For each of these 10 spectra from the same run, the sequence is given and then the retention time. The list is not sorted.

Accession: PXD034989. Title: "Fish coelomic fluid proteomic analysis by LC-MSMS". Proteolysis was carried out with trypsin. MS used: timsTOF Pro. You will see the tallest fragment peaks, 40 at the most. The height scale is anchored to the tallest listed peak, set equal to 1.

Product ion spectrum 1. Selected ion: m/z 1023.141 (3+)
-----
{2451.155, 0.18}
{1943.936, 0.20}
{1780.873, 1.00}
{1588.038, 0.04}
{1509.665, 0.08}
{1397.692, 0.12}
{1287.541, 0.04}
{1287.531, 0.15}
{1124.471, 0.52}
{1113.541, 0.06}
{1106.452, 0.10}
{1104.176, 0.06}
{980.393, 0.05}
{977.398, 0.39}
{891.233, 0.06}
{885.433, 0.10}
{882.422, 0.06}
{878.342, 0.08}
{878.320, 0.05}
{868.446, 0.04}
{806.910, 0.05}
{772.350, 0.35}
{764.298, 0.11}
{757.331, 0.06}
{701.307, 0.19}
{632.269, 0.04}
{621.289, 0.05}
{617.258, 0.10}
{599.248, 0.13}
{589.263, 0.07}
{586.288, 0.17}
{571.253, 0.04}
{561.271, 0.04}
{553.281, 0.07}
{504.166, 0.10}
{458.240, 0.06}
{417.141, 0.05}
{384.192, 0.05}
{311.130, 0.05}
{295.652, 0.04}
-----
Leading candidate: [-17.0265]-QSAM[+15.9949]SIM[+15.9949]NVFYPAGASGLNDLIADEYFK
Estimated probability: 99%
Interpreted peaks:
586.288	y4
701.307	y5
772.350	y6
885.433	y7
1113.541	y9
1397.692	y12
806.910	y15++
1780.873	y17
1943.936	y18
2451.155	y22
417.141	b4
504.166	b5
617.258	b6
764.298	b7
878.342	b8
977.398	b9
1124.471	b10
1287.541	b11
882.422	y17-NH3++
599.248	b6-H2O
1106.452	b10-H2O
589.263	a6
RT (min): 98.2

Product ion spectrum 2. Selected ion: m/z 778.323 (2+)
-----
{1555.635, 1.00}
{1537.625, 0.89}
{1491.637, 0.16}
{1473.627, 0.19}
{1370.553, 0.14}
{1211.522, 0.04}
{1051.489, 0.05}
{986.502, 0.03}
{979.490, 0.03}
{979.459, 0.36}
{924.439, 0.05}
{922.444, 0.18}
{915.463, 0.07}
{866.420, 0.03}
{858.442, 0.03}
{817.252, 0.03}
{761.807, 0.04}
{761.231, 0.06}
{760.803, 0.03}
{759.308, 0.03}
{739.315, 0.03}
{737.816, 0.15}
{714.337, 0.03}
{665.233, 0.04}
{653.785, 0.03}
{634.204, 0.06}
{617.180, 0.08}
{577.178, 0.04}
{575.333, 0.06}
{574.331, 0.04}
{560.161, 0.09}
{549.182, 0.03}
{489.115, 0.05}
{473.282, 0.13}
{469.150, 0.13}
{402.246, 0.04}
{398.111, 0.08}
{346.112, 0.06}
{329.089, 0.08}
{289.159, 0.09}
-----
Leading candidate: QGC[+57.0215]C[+57.0215]AGGSGM[+15.9949]TALGGR
Estimated probability: 99%
Interpreted peaks:
289.159	y3
402.246	y4
473.282	y5
574.331	y6
922.444	y10
979.459	y11
1370.553	y14
346.112	b3
577.178	b5
634.204	b6
858.442	y10-CH4SO
915.463	y11-CH4SO
986.502	y12-CH4SO
329.089	b3-NH3
489.115	b4-NH3
560.161	b5-NH3
617.180	b6-NH3
761.231	b8-NH3
1555.635	p
RT (min): 11.8

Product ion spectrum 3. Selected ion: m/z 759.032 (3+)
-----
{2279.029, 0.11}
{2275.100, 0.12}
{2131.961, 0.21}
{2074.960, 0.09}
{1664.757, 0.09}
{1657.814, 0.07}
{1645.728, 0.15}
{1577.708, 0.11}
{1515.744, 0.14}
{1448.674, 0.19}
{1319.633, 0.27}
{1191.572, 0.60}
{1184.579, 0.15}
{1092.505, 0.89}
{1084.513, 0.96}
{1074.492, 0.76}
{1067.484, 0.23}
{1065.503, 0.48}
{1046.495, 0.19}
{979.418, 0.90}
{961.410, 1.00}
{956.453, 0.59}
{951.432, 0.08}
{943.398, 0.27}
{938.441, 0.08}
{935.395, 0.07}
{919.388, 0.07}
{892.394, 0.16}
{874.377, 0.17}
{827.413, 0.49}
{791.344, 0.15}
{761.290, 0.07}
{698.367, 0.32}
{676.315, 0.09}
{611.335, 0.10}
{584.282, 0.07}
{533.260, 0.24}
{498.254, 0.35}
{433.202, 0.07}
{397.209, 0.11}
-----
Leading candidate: SLSHHNDTSLVQEESITYSK
Estimated probability: 99%
Interpreted peaks:
397.209	y3
498.254	y4
611.335	y5
698.367	y6
827.413	y7
956.453	y8
1084.513	y9
2074.960	y18
676.315	b6
791.344	b7
892.394	b8
979.418	b9
1092.505	b10
1191.572	b11
1319.633	b12
1448.674	b13
1577.708	b14
1664.757	b15
938.441	y8-H2O
1067.484	y9-NH3
874.377	b8-H2O
961.410	b9-H2O
1074.492	b10-H2O
951.432	a9
RT (min): 34.0

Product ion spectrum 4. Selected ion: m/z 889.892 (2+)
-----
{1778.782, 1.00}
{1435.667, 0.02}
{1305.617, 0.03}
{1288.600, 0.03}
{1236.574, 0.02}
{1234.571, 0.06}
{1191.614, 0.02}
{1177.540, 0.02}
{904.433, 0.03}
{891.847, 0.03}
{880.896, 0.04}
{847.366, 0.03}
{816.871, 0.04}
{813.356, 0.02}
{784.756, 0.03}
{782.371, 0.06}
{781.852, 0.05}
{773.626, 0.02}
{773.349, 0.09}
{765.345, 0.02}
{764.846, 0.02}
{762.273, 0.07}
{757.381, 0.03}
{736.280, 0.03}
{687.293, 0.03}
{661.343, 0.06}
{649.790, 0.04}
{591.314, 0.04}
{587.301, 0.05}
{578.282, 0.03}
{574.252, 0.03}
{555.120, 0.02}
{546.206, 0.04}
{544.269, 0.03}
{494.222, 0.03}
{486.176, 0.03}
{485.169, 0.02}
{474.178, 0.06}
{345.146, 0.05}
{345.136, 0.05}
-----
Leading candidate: SEQEAGC[+57.0215]LENAEEGKK
Estimated probability: 99%
Interpreted peaks:
661.343	y6
904.433	y8
1177.540	y10
1234.571	y11
1305.617	y12
781.852	y14++
345.136	b3
474.178	b4
762.273	b7
757.381	y7-H2O
1288.600	y12-NH3
773.349	y14-NH3++
880.896	p-H2O++
RT (min): 14.7

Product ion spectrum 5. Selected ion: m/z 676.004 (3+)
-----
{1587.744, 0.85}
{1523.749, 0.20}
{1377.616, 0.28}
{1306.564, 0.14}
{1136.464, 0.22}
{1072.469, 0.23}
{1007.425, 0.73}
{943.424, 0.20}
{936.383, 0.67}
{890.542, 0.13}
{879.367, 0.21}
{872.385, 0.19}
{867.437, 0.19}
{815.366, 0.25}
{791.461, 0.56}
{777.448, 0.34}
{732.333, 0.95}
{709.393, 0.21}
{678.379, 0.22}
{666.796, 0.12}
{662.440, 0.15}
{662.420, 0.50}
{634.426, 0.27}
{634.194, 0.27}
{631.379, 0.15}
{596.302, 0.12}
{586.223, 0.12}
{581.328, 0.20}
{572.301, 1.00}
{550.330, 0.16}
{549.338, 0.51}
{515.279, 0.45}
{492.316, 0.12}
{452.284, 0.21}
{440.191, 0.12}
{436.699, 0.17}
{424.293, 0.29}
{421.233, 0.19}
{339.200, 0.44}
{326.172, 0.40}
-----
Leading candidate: EVPLPIAGIEAGM[+15.9949]C[+57.0215]GPDGVK
Estimated probability: 99%
Interpreted peaks:
515.279	y5
572.301	y6
732.333	y7
879.367	y8
440.191	y8++
936.383	y9
1007.425	y10
1136.464	y11
1306.564	y13
1377.616	y14
1587.744	y16
326.172	b3
777.448	b8
890.542	b9
815.366	y8-CH4SO
872.385	y9-CH4SO
943.424	y10-CH4SO
1072.469	y11-CH4SO
1523.749	y16-CH4SO
631.379	b6-H2O
339.200	internal-PIAG
452.284	internal-PIAGI
492.316	internal-PLPIA
549.338	internal-PLPIAG
581.328	internal-PIAGIE
RT (min): 73.4

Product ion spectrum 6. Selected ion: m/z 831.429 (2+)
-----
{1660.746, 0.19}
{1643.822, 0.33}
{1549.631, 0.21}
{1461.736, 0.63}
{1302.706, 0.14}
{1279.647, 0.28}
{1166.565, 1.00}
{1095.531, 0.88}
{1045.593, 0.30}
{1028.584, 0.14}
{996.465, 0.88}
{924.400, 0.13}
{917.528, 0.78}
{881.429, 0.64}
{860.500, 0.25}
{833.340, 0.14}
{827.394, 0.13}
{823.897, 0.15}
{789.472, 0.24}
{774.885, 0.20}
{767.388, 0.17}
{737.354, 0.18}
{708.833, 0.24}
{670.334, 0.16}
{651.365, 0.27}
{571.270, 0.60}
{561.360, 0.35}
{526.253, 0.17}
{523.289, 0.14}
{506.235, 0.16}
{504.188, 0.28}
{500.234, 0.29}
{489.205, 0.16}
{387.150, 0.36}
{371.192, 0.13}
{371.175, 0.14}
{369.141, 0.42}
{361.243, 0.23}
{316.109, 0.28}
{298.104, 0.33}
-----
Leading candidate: ISC[+57.0215]QQQGADLLSITK
Estimated probability: 99%
Interpreted peaks:
361.243	y3
561.360	y5
789.472	y7
860.500	y8
917.528	y9
1045.593	y10
523.289	y10++
651.365	y12++
1461.736	y13
774.885	y14++
489.205	b4
504.188	internal-SC[+57.0215]QQ
RT (min): 53.6

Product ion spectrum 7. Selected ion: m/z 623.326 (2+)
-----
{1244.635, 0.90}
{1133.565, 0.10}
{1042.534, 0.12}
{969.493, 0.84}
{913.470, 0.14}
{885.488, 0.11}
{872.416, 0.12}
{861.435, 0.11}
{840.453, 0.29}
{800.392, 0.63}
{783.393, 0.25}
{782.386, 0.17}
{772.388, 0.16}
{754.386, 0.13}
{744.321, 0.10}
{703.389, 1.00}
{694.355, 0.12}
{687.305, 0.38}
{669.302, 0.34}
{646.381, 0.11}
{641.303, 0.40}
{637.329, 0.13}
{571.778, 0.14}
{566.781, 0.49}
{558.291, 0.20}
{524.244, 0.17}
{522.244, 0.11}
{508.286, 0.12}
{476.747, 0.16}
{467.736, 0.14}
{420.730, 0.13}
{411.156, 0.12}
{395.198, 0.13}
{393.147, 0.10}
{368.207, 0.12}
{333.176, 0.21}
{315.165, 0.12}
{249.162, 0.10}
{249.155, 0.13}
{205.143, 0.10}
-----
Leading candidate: IYEHGSIIEGK
Estimated probability: 99%
Interpreted peaks:
333.176	y3
646.381	y6
703.389	y7
840.453	y8
420.730	y8++
969.493	y9
566.781	y10++
687.305	b6
800.392	b7
913.470	b8
315.165	y3-H2O
669.302	b6-H2O
782.386	b7-H2O
249.162	a2
395.198	internal-HGSI
RT (min): 20.7

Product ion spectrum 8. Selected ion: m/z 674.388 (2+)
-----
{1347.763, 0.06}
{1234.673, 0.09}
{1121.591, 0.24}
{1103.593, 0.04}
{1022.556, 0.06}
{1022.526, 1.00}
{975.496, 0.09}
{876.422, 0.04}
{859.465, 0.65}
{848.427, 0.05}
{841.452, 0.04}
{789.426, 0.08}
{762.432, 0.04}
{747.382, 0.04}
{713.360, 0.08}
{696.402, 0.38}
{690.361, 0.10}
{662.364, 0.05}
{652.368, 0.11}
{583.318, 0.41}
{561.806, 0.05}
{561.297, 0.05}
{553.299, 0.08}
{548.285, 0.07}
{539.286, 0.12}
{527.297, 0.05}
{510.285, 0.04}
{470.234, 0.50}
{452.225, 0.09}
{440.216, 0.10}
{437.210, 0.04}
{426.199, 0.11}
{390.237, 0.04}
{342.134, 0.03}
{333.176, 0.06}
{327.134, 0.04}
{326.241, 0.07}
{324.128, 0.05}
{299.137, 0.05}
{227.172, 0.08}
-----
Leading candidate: LLVYYILHGEK
Estimated probability: 99%
Interpreted peaks:
333.176	y3
470.234	y4
583.318	y5
696.402	y6
859.465	y7
1022.526	y8
1121.591	y9
561.297	y9++
1234.673	y10
227.172	b2
326.241	b3
652.368	b5
452.225	y4-H2O
841.452	y7-H2O
1103.593	y9-H2O
1347.763	p
299.137	internal-YY-CO
324.128	internal-HGE
327.134	internal-YY
390.237	internal-YIL
426.199	internal-VYY
437.210	internal-LHGE
440.216	internal-YYI
527.297	internal-YILH
539.286	internal-LVYY
553.299	internal-YYIL
RT (min): 64.6

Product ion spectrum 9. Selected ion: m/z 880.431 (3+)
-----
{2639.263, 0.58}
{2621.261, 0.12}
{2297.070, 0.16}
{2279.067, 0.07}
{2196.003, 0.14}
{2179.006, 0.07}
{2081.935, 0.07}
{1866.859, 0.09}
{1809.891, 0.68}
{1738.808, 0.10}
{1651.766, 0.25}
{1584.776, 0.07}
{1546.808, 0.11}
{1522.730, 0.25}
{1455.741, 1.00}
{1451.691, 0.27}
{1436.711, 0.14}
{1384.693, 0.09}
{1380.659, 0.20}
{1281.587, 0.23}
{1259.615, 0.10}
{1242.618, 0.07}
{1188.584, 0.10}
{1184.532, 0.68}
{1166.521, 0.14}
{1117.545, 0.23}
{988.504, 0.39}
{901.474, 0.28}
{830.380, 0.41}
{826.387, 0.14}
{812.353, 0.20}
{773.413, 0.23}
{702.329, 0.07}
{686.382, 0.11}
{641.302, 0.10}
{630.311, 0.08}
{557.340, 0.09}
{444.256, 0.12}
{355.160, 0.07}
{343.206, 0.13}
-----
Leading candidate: QNKGEC[+57.0215]IPGAEPVAAESQSEITAPR
Estimated probability: 99%
Interpreted peaks:
343.206	y3
444.256	y4
557.340	y5
686.382	y6
773.413	y7
901.474	y8
988.504	y9
1117.545	y10
1188.584	y11
1259.615	y12
630.311	y12++
1455.741	y14
1584.776	y15
1809.891	y18
830.380	b7
1184.532	b11
1281.587	b12
641.302	b12++
1380.659	b13
1451.691	b14
1522.730	b15
1651.766	b16
826.387	b16++
1738.808	b17
1866.859	b18
2196.003	b21
2297.070	b22
1166.521	b11-H2O
2179.006	b21-NH3
2279.067	b22-H2O
2639.263	p
355.160	internal-PGAE
RT (min): 46.9

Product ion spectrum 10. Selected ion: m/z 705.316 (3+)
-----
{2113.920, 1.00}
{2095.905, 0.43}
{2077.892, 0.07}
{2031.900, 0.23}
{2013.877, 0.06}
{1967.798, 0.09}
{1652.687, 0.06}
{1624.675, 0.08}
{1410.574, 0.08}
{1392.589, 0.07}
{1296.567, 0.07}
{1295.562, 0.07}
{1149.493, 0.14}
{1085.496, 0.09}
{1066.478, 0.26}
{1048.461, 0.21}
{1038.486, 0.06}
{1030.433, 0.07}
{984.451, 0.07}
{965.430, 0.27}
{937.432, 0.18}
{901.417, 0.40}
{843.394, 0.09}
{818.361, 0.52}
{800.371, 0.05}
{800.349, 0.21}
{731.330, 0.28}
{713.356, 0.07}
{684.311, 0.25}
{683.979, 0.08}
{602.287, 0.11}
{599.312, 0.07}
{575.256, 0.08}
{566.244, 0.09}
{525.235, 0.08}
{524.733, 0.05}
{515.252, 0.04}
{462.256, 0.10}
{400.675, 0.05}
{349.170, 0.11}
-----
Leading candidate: RAETGSESFTM[+15.9949]GMNHLSDK
Estimated probability: 95%
Interpreted peaks:
349.170	y3
462.256	y4
599.312	y5
713.356	y6
901.417	y8
1048.461	y9
524.733	y9++
1149.493	y10
575.256	y10++
1296.567	y11
800.349	y14++
515.252	b5
602.287	b6
731.330	b7
818.361	b8
965.430	b9
1066.478	b10
1652.687	b15
1967.798	b18
984.451	y9-CH4SO
1030.433	y9-H2O
1085.496	y10-CH4SO
566.244	y10-H2O++
400.675	b8-H2O++
525.235	b10-NH3++
937.432	a9
1038.486	a10
1624.675	a15
683.979	p-CH4SO+++
2113.920	p
RT (min): 28.3